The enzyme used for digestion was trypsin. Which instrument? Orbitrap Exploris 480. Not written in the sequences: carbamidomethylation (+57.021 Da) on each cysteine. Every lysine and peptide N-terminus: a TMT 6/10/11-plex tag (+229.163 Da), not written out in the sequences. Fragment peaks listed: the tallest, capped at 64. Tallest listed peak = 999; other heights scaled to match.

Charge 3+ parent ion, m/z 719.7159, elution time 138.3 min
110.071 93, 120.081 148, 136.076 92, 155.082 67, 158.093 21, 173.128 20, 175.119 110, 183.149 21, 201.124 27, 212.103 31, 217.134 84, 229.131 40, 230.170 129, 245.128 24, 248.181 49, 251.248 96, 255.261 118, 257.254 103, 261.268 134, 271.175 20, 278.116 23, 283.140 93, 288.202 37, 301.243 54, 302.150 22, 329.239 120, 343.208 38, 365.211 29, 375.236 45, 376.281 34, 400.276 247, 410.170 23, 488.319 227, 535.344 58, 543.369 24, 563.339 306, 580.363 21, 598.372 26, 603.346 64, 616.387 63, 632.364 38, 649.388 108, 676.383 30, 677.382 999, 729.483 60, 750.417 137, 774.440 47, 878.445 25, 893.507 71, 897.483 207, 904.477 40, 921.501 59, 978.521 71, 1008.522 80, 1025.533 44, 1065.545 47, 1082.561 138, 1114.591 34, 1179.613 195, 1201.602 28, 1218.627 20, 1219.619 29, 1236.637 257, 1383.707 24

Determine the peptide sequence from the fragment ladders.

The precursor at m/z 719.7159 with charge 3+ has a neutral mass of 2156.126 Da.

y ions in order from the C-terminus, measured from water plus a proton (19.018):
y1 175.119: +156.101 = R
y2 288.202: +113.083 = L/I
y3 375.236: +87.034 = S
y4 488.319: +113.083 = L/I
y5 603.346: +115.027 = D
y6 750.417: +147.071 = F
y7 897.483: +147.066 = F
y8 1025.533: +128.050 = Q
y9 1082.561: +57.028 = G
y10 1179.613: +97.052 = P
y11 1236.637: +57.024 = G
y12 1383.707: +147.070 = F
Difference between MH+ and the last y ion: 773.43 = a stretch that the mass alone does not identify

b ladder as read from the N-terminus, with a proton (1.007) as the base:
b1 329.239: +328.232 = V with the terminal +229.16
b2 400.276: +71.037 = A
b3 563.339: +163.063 = Y
b4 677.382: +114.043 = N
b5 774.440: +97.058 = P
b6 921.501: +147.061 = F
b7 978.521: +57.020 = G

The peptide matched here is VAYNPFGPGQFFDLSIR; its mass is calculated as 2156.126 Da. The mass differences alone cannot distinguish L from I.

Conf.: 0.99
Labelled peaks: 175.119 is y1, 288.202 is y2, 375.236 is y3, 488.319 is y4, 603.346 is y5, 750.417 is y6, 897.483 is y7, 1025.533 is y8, 1082.561 is y9, 1179.613 is y10, 1236.637 is y11, 1383.707 is y12, 329.239 is b1, 400.276 is b2, 563.339 is b3, 677.382 is b4, 774.440 is b5, 921.501 is b6, 978.521 is b7, 158.093 is y1-NH3, 271.175 is y2-NH3, 1008.522 is y8-NH3, 1065.545 is y9-NH3, 1218.627 is y11-H2O, 1219.619 is y11-NH3, 904.477 is b6-NH3, 1114.591 is b9-H2O, 301.243 is a1, 535.344 is a3, 649.388 is a4, 893.507 is a6, 155.082 is internal GP, 173.128 is internal LS-CO, 201.124 is internal LS, 212.103 is internal NP, 217.134 is internal PF-CO, 245.128 is internal PF, 278.116 is internal YN, 283.140 is internal PGQ, 302.150 is internal PFG, 410.170 is internal FFD, 120.081 is immonium F, 136.076 is immonium Y, 230.170 is intact tag